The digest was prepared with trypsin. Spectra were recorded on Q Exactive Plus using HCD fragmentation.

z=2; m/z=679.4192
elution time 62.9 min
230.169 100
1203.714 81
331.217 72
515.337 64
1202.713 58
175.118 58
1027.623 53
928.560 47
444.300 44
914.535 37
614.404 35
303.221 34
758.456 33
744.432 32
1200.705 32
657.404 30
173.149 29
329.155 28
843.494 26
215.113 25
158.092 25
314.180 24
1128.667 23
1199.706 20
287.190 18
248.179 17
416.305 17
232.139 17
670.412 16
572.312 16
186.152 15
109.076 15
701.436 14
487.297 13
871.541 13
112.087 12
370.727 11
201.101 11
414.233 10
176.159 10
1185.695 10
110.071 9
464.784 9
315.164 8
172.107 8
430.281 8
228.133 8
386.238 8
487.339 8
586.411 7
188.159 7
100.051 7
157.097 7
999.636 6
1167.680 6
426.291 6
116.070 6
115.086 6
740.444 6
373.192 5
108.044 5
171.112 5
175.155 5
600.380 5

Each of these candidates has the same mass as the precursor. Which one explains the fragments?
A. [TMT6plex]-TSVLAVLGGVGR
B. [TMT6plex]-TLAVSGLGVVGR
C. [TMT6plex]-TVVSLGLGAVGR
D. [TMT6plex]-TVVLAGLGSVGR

B, [TMT6plex]-TLAVSGLGVVGR.

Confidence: 0.99
Peak annotations: y1 +R = 175.118, y2 +G = 232.139, y5 +GVV = 487.297, y6 +L = 600.380, y7 +G = 657.404, y8 +S = 744.432, y9 +V = 843.494, y10 +A = 914.535, b1 +[TMT6plex]-T = 331.217, b2 +L = 444.300, b3 +A = 515.337, b4 +V = 614.404, b5 +S = 701.436, b6 +G = 758.456, b7 +L = 871.541, b8 +G = 928.560, b9 +V = 1027.623, y1-NH3 = 158.092, y2-NH3 = 215.113, y3-NH3 = 314.180, b2-H2O = 426.291, b6-H2O = 740.444, a1 = 303.221, a2 = 416.305, a3 = 487.339, a4 = 586.411, a9 = 999.636, p-H2O++ = 670.412, internal GV = 157.097, internal AV = 171.112, internal GLG = 228.133, internal AVSG = 315.164, Imm-R-NH3 = 112.087, intact tag = 230.169